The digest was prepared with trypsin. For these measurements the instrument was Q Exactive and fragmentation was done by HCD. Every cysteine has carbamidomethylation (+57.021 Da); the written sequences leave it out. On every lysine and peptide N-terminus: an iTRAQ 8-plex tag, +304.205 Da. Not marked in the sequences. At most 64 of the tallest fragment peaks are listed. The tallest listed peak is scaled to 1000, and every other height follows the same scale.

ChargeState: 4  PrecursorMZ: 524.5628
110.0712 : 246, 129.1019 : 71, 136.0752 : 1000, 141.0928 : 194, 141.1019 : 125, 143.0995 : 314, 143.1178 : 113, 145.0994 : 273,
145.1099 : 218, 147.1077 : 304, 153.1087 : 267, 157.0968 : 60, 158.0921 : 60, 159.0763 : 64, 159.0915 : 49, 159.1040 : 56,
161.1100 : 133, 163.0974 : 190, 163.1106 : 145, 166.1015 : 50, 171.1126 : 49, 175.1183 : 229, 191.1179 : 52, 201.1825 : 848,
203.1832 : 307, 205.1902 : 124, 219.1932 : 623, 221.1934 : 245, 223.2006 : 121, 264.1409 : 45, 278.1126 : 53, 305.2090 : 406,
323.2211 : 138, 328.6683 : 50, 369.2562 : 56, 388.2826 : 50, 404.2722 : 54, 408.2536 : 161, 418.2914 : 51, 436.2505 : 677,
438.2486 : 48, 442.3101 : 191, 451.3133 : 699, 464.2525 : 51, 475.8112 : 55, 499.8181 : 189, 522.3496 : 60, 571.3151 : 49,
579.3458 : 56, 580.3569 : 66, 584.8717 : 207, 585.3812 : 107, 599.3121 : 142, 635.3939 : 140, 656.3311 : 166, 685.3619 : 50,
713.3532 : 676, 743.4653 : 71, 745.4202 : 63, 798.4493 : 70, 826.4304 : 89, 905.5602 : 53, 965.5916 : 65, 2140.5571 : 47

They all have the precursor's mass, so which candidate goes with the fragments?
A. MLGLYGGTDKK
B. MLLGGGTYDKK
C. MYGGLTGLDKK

Answer: C (MYGGLTGLDKK). Per candidate, the matched b and y ions number 4 for A, 4 for B and 10 for C.

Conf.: 0.99
Peak annotations:
451.3133  y1 +K
442.3101  y2(2+) +K
499.8181  y3(2+) +D
584.8717  y5(2+) +GL
635.3939  y6(2+) +T
436.2505  b1 +M
599.3121  b2 +Y
656.3311  b3 +G
713.3532  b4 +G
826.4304  b5 +L
408.2536  a1
571.3151  a2
685.3619  a4
278.1126  int(YGG)
136.0752  imm. Y
305.2090  tag ion